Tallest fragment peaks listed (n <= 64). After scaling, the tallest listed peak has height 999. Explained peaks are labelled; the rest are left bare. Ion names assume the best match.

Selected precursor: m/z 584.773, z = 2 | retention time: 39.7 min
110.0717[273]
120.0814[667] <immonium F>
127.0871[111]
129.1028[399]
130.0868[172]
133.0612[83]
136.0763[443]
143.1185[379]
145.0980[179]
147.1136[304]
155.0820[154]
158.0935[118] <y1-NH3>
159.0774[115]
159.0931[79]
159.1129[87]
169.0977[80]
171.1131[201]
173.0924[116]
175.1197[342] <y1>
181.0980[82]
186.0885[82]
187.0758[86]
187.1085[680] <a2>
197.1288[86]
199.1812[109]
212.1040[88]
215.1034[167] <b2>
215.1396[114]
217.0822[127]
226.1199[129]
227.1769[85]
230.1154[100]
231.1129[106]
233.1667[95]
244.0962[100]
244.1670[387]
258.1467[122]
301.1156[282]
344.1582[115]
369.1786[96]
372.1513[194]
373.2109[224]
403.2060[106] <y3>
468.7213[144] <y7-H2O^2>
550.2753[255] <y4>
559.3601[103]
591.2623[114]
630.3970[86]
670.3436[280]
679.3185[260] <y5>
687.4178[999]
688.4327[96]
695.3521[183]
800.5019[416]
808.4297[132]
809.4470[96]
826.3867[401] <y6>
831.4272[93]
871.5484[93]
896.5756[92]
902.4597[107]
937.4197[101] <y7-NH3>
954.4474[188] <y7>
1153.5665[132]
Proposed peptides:
  DVQFEFNNR | 99%
Formula: C51H73N15O17; Calculated mass: 1167.5309 Da; Intensity explained: 28%; Cleavages seen: 6 of 8; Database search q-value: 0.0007; Measured neutral mass: 1167.531 Da; Order not fixed by the main ion series: D1-V2

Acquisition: The protease used was trypsin. Which fragmentation method? HCD.